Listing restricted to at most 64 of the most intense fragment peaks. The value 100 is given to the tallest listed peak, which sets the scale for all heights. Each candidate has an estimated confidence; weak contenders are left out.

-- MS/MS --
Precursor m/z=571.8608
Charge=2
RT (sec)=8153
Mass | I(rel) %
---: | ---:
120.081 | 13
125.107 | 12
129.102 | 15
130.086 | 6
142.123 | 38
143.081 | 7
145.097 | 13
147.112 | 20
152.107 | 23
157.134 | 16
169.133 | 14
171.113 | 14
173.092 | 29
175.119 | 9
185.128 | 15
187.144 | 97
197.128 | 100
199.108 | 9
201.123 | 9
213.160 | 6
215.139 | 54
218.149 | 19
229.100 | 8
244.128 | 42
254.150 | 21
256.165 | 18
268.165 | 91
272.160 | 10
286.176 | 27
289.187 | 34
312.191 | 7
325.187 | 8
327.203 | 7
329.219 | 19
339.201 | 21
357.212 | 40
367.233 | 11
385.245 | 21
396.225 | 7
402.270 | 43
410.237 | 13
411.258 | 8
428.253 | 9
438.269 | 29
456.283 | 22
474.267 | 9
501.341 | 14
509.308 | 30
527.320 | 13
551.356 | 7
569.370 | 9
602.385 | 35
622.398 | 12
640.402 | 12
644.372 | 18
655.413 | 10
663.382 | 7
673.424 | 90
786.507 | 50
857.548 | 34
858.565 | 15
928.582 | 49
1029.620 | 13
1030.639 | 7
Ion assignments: 147.112 -> y1 +K; 218.149 -> y2 +A; 289.187 -> y3 +A; 402.270 -> y4 +L; 501.341 -> y5 +V; 602.385 -> y6 +T; 673.424 -> y7 +A; 786.507 -> y8 +I; 857.548 -> y9 +A; 928.582 -> y10 +A; 1029.620 -> y11 +T; 215.139 -> b2 +LT; 286.176 -> b3 +A; 357.212 -> b4 +A; 129.102 -> y1-H2O; 130.086 -> y1-NH3; 201.123 -> y2-NH3; 272.160 -> y3-NH3; 385.245 -> y4-NH3; 655.413 -> y7-H2O; 456.283 -> y10-NH3++; 197.128 -> b2-H2O; 268.165 -> b3-H2O; 339.201 -> b4-H2O; 187.144 -> a2; 329.219 -> a4; 143.081 -> internal AA; 145.097 -> internal TA-CO; 157.134 -> internal AI-CO; 173.092 -> internal TA; 185.128 -> internal AI; 213.160 -> internal VL; 244.128 -> internal TAA; 256.165 -> internal AAI; 327.203 -> internal AAIA
Peptide: LTAAIATVLAAK (0.99)
Modified residues: none; Formula: C52H95N13O15; Calculated mass: 1141.7071 Da; Precursor mass error: -0.0 ppm; From protein: Elongation factor Tu (tuf1, Q1LI13); Protein positions: 28-39; Protein's organism: Cupriavidus metallidurans; Neutral mass: 1141.707 Da; Termini: one end was not made by the enzyme

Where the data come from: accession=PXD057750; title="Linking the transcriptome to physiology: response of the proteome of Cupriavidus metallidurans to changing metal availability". The sample comes from Cupriavidus metallidurans CH34. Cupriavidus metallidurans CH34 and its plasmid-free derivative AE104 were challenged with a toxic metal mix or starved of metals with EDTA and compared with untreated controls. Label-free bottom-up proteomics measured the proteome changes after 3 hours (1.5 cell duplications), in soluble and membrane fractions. Sample conditions: medium: Tris-buffered mineral salt medium with sodium gluconate. Protease used: trypsin. Fragmentation by HCD; spectra measured on Orbitrap Exploris 480.